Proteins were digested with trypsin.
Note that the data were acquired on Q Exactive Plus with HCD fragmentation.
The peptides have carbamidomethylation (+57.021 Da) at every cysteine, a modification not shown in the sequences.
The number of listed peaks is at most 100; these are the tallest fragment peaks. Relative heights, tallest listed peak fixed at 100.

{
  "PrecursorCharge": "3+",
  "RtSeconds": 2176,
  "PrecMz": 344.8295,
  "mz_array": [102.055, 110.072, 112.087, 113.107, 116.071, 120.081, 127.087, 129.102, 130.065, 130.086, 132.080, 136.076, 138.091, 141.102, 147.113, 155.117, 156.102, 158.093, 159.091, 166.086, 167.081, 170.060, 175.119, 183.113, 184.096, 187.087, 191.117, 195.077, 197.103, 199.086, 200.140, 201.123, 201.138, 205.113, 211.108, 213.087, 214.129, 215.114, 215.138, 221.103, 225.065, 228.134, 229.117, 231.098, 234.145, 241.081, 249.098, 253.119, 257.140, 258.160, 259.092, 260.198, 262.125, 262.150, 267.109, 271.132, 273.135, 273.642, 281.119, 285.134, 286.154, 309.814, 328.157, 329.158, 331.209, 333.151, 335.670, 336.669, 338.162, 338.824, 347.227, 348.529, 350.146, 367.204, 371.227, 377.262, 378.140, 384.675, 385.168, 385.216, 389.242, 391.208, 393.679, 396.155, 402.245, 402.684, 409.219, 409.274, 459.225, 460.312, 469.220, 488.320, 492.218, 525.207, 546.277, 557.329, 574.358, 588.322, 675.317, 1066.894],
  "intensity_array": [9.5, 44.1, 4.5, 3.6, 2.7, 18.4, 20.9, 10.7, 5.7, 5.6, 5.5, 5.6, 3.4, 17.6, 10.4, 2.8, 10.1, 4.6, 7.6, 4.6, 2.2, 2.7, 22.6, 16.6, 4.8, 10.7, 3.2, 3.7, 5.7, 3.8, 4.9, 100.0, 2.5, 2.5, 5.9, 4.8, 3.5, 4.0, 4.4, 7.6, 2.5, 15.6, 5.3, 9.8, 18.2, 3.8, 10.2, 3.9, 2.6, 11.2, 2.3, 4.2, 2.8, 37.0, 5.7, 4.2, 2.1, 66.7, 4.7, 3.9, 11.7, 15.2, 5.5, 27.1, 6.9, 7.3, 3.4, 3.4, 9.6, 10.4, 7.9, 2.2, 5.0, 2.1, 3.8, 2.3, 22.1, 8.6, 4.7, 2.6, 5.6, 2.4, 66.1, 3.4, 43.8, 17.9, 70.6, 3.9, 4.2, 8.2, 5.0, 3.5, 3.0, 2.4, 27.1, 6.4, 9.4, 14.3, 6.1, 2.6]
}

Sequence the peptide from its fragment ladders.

The precursor appears at m/z 344.8295 with charge 3+; its neutral mass is 1031.467 Da.

Stepping through the y ions from the C-terminus, beginning from water plus a proton (19.018):
y1 175.119: +156.101 = R
y2 262.150: +87.031 = S
y3 409.219: +147.069 = F
y4 546.277: +137.058 = H
y5 675.317: +129.040 = E
From the final y ion to the whole peptide (MH+): 357.16 = a gap, not read here

The steps fix [gap 357.16]EHFSR, where a mass stands for residues that they leave open.

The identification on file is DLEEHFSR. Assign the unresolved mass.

DLE weighs 357.154, for the gap of 357.16.
Total: 1031.467 Da calculated, 1031.467 Da from the precursor.

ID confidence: 99%
Marked peaks:
  102.055 Imm-E
  110.072 Imm-H
  112.087 Imm-R-NH3
  120.081 Imm-F
  158.093 y(1)-NH3
  175.119 y(1)
  201.123 a(2)
  205.113 y(3)²⁺
  211.108 b(2)-H2O
  229.117 b(2)
  231.098 internal EE-CO
  241.081 internal EE-H2O
  249.098 internal EH-H2O
  257.140 internal HF-CO
  259.092 internal EE
  262.150 y(2)
  267.109 internal EH
  273.642 y(4)²⁺
  285.134 internal HF
  329.158 y(5)-H2O²⁺
  338.162 y(5)²⁺
  338.824 prec-H2O³⁺
  391.208 y(3)-H2O
  393.679 y(6)-H2O²⁺
  402.684 y(6)²⁺
  409.219 y(3)
  459.225 y(7)²⁺
  546.277 y(4)
  675.317 y(5)